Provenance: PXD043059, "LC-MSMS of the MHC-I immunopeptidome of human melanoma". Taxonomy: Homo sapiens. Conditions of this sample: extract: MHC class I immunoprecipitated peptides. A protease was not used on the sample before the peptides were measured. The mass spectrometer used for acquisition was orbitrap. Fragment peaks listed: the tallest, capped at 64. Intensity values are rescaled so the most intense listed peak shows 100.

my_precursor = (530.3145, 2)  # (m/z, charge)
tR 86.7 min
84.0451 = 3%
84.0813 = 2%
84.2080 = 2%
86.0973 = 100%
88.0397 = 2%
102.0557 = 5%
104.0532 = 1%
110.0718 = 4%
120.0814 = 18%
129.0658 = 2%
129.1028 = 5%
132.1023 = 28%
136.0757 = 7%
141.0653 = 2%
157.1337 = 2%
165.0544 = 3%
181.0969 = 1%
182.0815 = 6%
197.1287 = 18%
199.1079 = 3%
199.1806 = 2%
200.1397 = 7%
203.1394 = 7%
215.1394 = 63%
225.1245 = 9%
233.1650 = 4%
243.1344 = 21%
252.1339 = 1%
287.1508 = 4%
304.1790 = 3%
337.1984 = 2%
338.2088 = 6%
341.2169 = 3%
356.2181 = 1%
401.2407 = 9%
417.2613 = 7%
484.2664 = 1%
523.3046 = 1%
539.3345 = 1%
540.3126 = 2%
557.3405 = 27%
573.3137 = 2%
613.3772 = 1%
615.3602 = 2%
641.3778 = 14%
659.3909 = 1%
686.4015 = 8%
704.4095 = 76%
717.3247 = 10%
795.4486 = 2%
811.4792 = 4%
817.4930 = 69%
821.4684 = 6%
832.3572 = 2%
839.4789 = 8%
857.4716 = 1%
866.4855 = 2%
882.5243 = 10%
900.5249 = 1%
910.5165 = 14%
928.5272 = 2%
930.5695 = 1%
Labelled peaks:
132.1023 y1 +L
203.1394 y2 +A
401.2407 y4 +PT
557.3405 y5 +R
704.4095 y6 +F
817.4930 y7 +L
930.5695 y8 +L
243.1344 b2 +EL
356.2181 b3 +L
659.3909 b5 +FR
928.5272 b8 +PTA
539.3345 y5-H2O
540.3126 y5-NH3
686.4015 y6-H2O
225.1245 b2-H2O
338.2088 b3-H2O
641.3778 b5-H2O
839.4789 b7-H2O
910.5165 b8-H2O
102.0557 a1
215.1394 a2
900.5249 a8
181.0969 PT-H2O internal
199.1079 PT internal
304.1790 FR internal
417.2613 LFR internal
84.0451 imm(E-H2O)
86.0973 imm(L/I)
120.0814 imm(F)
Assignment: ELLFRPTAL
Reliability: very high, 99%
PTMs: none; Chemical formula: C50H82N12O13; Precursor mass error: +1.9 ppm; Matched intensity: 81%; Cleavages seen: 7 of 8; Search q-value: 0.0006; Protein: MORC family CW-type zinc finger protein 3 (MORC3, Q14149); Species: Homo sapiens